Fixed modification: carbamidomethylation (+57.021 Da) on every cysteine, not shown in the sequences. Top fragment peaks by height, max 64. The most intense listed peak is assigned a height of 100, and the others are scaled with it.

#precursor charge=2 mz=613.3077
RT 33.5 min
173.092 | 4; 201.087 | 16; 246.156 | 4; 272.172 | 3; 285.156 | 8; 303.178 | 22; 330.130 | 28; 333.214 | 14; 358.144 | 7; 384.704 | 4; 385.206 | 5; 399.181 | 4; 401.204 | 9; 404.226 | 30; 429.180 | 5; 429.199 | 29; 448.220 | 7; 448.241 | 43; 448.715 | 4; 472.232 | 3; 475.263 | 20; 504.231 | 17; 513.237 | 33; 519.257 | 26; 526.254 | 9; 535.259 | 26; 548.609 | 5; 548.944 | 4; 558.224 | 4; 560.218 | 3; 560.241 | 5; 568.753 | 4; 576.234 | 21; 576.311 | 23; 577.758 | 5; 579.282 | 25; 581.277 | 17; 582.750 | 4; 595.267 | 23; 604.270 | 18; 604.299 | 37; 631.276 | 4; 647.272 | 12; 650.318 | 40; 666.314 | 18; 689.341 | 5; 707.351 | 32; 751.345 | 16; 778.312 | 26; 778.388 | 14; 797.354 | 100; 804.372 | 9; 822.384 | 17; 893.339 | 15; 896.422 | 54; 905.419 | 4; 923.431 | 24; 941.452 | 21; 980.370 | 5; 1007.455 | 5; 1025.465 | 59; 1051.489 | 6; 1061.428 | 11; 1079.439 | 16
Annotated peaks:
y2 246.16
y3 303.18
y4 404.23
y5 475.26
y6 576.31
y7 707.35
y8 778.39
y9 941.45
y10²⁺ 535.26
b3 285.16
b4 448.22
b5 519.26
b7 751.35
b8 822.38
b9 923.43
b11 1051.49
y7-H2O 689.34
y10-H2O²⁺ 526.25
b8-H2O 804.37
b9-H2O 905.42
parent-H2O²⁺ 604.30
Likeliest peptide: GVQYAMTATGAR (very likely)
Precursor error: +7.1 ppm
Explained intensity: 33%
Backbone bonds with an ion: 10 of 11
Order taken from the database: G1-V2
Looks chimeric with: AEEVM[Oxidation]AMDSVK, charge 2, m/z 613.28; its peaks: b2 201.09, b3 330.13, y3 333.21, b4 429.20, y4 448.24, b5 576.23, y5 579.28, b6 647.27, y6 650.32, b7 778.31, y7 797.35, b8 893.34, y8 896.42, b9 980.37, y9 1025.47, b10 1079.44

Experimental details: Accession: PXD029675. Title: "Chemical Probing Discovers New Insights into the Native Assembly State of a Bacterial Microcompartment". Sample organism: Salmonella enterica subsp. enterica serovar Typhimurium str. LT2. Chemical probes were used to study the native assembly state of a bacterial microcompartment from Salmonella typhimurium LT2. Purified microcompartments were cross-linked with DSSO and analysed by cross-linking mass spectrometry to map protein-protein interactions among shell and cargo proteins. The runs are search results of one cross-linked sample acquired with different fragmentation strategies. The proteins were cleaved with trypsin. Instrument used: Orbitrap Fusion Lumos. Fragmentation used: CID.